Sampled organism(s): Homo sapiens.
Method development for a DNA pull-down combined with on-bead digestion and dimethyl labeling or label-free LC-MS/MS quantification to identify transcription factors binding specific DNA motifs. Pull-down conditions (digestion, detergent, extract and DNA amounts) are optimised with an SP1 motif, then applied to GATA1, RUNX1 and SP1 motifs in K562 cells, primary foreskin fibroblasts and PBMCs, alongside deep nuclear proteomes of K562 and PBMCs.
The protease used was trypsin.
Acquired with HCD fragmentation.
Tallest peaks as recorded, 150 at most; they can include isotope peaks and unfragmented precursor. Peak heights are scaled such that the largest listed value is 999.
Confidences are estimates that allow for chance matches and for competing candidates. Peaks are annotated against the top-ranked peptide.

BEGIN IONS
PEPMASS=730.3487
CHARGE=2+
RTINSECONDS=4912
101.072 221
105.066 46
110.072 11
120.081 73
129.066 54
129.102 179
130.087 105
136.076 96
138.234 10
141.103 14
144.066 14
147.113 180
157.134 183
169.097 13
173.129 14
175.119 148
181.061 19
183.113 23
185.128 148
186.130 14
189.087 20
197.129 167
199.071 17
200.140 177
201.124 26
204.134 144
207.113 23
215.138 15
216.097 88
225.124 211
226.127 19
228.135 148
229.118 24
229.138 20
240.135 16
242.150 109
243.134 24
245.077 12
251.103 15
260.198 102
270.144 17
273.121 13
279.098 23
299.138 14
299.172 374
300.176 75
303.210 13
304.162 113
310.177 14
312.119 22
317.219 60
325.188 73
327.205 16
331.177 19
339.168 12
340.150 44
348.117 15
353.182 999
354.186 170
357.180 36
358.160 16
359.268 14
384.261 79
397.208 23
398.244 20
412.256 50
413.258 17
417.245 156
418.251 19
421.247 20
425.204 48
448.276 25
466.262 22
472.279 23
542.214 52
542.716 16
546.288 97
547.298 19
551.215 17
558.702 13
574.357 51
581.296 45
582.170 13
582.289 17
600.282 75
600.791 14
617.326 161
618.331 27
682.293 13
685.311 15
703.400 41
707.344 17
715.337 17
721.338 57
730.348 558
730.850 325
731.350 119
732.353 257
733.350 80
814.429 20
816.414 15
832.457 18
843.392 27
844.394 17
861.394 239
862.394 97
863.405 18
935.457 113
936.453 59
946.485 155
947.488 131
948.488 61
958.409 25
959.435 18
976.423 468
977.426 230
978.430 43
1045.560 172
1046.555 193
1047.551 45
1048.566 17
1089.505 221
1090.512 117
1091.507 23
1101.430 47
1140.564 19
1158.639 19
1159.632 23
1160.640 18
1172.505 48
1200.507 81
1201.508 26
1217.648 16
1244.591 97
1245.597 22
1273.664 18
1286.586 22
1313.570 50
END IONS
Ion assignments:
m/z 175.119: y1
m/z 304.162: y2
m/z 417.245: y3
m/z 546.288: y4
m/z 617.326: y5
m/z 732.353: y6
m/z 861.394: y7
m/z 976.423: y8
m/z 1089.505: y9
m/z 243.134: b2
m/z 843.392: y7-H2O
m/z 958.409: y8-H2O
m/z 600.282: y10-H2O++
m/z 225.124: b2-H2O
m/z 353.182: b3-H2O
m/z 466.262: b4-H2O
m/z 581.296: b5-H2O
m/z 215.138: a2
m/z 721.338: prec-H2O++
m/z 730.348: prec++
m/z 201.124: internal LD-CO
m/z 229.118: internal LD
m/z 242.150: internal LQ
m/z 245.077: internal DE
m/z 340.150: internal LDE-H2O
m/z 358.160: internal LDE
m/z 101.072: Q immonium
m/z 226.127: b2-H2O isotope
m/z 354.186: b3-H2O isotope
m/z 418.251: y3 isotope
m/z 618.331: y5 isotope
m/z 730.850: prec++ isotope
m/z 731.350: prec++ 2nd isotope
m/z 733.350: y6 isotope
m/z 844.394: y7-H2O isotope
m/z 862.394: y7 isotope
m/z 863.405: y7 2nd isotope
m/z 977.426: y8 isotope
m/z 978.430: y8 2nd isotope
m/z 1090.512: y9 isotope
m/z 1091.507: y9 2nd isotope
Peptide call: Q(deam)LQLDEDAELER
Match confidence: strong
Alternative assignments: QLQ(deam)LDEDAELER - very weak
Too few site-determining ions to place the modification firmly.
Mods: deamidation on Q1
Chemical formula: C60H98N16O26
Calculated monoisotopic mass: 1458.6838 Da
Mass error: -0.7 ppm
From protein: Replication factor C subunit 1 (RFC1, P35251)
Location: 206-217
Observed mass: 1458.683 Da
Residues the ladder does not order: Q1-L2